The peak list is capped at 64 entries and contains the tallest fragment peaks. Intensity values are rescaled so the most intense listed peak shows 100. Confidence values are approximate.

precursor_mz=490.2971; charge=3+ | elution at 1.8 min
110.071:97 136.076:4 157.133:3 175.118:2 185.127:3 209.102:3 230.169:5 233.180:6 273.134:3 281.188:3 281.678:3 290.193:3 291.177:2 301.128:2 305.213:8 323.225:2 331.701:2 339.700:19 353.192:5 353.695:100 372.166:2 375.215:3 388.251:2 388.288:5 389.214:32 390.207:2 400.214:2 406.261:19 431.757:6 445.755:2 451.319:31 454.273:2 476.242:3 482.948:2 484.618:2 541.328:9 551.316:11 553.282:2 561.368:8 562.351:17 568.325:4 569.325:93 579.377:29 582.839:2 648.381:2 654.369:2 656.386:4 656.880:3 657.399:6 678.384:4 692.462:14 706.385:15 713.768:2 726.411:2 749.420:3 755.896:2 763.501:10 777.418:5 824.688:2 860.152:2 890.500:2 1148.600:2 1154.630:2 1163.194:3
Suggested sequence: [TMTpro]-TYHAIQK[TMTpro]
ID confidence: 98%
Mods: a TMTpro tag on the N-terminus and a TMTpro tag on K7; Elemental formula: C55[13C]14H111N13[15N]4O17; Calculated monoisotopic mass: 1467.8695 Da; Precursor mass error: -0.0 ppm; Share of listed intensity explained: 82%; Bond coverage: 6 of 6; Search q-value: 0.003; From protein: ATP-dependent RNA helicase SUPV3L1, mitochondrial (SUPV3L1, Q8IYB8); Residues: 214-220; Organism: Homo sapiens; Precursor neutral mass: 1467.869 Da; Residues the ladder does not order: none
Fragment annotation: [(353.695, "b3^2"), (110.071, "H immonium"), (569.325, "b2"), (389.214, "b4^2"), (451.319, "y1"), (579.377, "y2"), (406.261, "b1"), (562.351, "y2-17"), (706.385, "b3"), (692.462, "y3"), (551.316, "b2-18"), (763.501, "y4"), (541.328, "a2"), (305.213, "whole tag"), (561.368, "y2-18"), (777.418, "b4"), (678.384, "a3"), (136.076, "Y immonium"), (281.678, "y2-17^2"), (157.133, "internal AI-28"), (209.102, "internal HA"), (290.193, "y2^2"), (273.134, "internal YH-28"), (185.127, "internal AI"), (445.755, "b5^2"), (372.166, "internal YHA"), (301.128, "internal YH"), (890.500, "b5"), (484.618, "parent-17^3")]

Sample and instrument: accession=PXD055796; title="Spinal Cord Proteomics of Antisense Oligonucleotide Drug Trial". Taxon: Homo sapiens. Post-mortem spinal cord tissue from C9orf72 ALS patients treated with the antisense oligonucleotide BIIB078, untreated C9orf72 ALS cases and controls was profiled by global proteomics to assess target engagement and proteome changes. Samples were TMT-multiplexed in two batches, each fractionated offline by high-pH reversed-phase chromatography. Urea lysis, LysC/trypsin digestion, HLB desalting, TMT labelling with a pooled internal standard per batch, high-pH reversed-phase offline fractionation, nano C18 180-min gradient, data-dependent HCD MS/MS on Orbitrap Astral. Conditions of this sample: run type: fraction series; material: spinal cord tissue; extract: high-pH reversed-phase peptide fraction; fraction: 06. The digesting enzyme was trypsin. The spectra come from Orbitrap Astral, and fragmentation was by HCD.